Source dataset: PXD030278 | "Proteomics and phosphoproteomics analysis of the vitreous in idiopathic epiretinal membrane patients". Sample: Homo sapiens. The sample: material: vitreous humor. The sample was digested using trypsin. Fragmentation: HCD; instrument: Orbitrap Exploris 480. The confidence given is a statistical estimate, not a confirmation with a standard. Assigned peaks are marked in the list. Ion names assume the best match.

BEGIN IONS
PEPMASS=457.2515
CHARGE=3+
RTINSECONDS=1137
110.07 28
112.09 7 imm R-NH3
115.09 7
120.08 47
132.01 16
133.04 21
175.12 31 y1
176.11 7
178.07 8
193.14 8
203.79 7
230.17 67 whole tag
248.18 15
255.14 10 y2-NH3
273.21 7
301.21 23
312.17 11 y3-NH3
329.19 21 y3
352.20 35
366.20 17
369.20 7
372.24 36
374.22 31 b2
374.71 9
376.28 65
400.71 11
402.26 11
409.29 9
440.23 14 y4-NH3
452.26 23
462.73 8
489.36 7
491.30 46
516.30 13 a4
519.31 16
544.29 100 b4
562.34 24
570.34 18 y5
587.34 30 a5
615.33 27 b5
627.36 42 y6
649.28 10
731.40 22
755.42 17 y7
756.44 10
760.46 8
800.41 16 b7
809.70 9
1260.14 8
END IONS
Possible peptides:
1. (+229.16)-GSP(+15.99)GAQGLQGPR, probability 75%